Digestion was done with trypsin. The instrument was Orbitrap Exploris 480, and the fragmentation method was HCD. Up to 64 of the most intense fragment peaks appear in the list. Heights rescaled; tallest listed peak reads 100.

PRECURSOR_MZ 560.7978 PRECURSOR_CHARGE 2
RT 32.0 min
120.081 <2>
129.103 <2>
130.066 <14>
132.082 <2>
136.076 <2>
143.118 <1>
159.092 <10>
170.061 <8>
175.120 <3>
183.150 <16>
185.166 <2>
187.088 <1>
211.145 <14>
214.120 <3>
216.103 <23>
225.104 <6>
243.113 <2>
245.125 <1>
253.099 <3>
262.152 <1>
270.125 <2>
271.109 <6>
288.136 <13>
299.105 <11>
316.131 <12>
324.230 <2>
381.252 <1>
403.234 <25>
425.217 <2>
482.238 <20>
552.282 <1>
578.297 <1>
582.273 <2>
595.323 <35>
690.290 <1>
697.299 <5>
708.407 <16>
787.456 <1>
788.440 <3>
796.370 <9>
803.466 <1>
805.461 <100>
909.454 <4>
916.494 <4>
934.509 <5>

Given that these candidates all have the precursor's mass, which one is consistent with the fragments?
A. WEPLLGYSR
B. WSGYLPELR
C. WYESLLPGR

A, peptide WEPLLGYSR. b and y ions matched to peaks: 10 for A, 2 for B and 2 for C.

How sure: almost certain, 99%
Labelled peaks: 136.08 (Y immonium), 159.09 (W immonium), 175.12 (y_1+), 183.15 (int(PL-CO)), 211.15 (int(PL)), 245.13 (y_2-NH3+), 262.15 (y_2+), 288.14 (a_2+), 316.13 (b_2+), 324.23 (int(PLL)), 381.25 (int(PLLG)), 403.23 (y_7++), 425.22 (y_3+), 482.24 (y_4+), 552.28 (prec-NH3++), 578.30 (y_5-NH3+), 595.32 (y_5+), 708.41 (y_6+), 787.46 (y_7-H2O+), 788.44 (y_7-NH3+), 805.46 (y_7+), 916.49 (y_8-H2O+), 934.51 (y_8+)
Likely interfering peptide: GGVIVDEFMR/2 at m/z 561.79, with 214.12 (b_3+), 582.27 (y_4+), 697.30 (y_5+), 796.37 (y_6+), 909.45 (y_7+)